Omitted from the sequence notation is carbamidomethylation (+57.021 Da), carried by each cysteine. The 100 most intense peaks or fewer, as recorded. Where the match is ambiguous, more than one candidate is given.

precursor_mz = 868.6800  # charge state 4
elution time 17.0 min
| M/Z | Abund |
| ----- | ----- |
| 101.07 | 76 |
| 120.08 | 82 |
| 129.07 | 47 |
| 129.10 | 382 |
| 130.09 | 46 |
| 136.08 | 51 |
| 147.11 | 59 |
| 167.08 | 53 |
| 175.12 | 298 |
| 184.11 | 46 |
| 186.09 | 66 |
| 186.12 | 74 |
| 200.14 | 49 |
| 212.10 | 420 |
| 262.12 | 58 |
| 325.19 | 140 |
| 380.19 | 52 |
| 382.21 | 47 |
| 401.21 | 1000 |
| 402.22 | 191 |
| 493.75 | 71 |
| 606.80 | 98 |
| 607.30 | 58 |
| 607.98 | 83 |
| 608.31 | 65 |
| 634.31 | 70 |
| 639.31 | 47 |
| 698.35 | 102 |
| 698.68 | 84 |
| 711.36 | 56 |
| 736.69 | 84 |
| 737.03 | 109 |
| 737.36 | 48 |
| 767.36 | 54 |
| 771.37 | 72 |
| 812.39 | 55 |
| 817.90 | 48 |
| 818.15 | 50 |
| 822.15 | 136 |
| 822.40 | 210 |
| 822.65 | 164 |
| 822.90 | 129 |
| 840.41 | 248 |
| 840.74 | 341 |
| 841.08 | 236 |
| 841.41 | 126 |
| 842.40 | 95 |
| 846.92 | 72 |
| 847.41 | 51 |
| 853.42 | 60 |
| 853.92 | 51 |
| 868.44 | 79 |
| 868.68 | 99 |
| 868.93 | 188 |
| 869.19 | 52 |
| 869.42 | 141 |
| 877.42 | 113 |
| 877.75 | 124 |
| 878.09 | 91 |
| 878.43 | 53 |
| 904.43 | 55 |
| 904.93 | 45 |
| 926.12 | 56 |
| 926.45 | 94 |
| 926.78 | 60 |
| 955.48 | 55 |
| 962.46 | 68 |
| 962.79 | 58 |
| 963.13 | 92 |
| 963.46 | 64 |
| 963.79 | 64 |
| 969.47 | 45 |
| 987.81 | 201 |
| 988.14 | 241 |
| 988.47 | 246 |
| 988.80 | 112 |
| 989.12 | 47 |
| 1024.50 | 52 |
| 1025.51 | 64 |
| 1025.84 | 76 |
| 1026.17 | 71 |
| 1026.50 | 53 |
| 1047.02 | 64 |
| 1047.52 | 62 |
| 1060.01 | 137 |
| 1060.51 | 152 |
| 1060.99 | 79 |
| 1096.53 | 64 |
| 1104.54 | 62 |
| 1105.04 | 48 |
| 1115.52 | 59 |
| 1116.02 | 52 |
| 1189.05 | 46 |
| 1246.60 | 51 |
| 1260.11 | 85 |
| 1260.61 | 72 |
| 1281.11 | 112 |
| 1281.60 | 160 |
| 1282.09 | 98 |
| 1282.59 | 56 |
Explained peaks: 175.12 -> y1; 401.21 -> y3; 493.75 -> y8++; 1115.52 -> y9; 606.80 -> y10++; 607.98 -> y15+++; 1047.02 -> y18++; 698.35 -> y18+++; 1104.54 -> y19++; 736.69 -> y19+++; 1260.11 -> y22++; 840.41 -> y22+++; 926.12 -> y24+++; 987.81 -> y26+++; 822.15 -> y29++++; 186.12 -> b2; 711.36 -> y6-H2O; 853.42 -> y14-NH3++; 380.19 -> b4-NH3; 1246.60 -> b12-NH3; 184.11 -> internal-PN-CO; 186.09 -> internal-GQ; 212.10 -> internal-PN; 325.19 -> internal-PNI; 382.21 -> internal-PNIG; 608.31 -> internal-PQREP; 639.31 -> internal-PNIGQE; 101.07 -> imm. Q; 402.22 -> y3 13C; 607.30 -> y10++ 13C; 698.68 -> y18+++ 13C; 737.03 -> y19+++ 13C; 737.36 -> y19+++ 13C2; 822.40 -> y29++++ 13C; 822.65 -> y29++++ 13C2; 822.90 -> y29++++ 13C3; 840.74 -> y22+++ 13C; 841.08 -> y22+++ 13C2; 841.41 -> y22+++ 13C3; 853.92 -> y14-NH3++ 13C; 926.45 -> y24+++ 13C; 926.78 -> y24+++ 13C2; 988.14 -> y26+++ 13C; 988.47 -> y26+++ 13C2; 988.80 -> y26+++ 13C3; 1047.52 -> y18++ 13C; 1105.04 -> y19++ 13C; 1260.61 -> y22++ 13C
Match: GKPNIGQEQPVDDAAEVPQREPEKERGDPER at M+1
Certainty: 90%
Modifications: none; Chemical formula: C144H232N46O54; Share of listed intensity explained: 61%; Order taken from the database: G1-K2, P3-I5, G6-Q7, E8-Q9, P10-D12, A14-E16, V17-E21, K24-D28, P29-E30

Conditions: The sample under study is from Homo sapiens. Proteins were subjected to digestion with trypsin. Fragment ions were generated by HCD.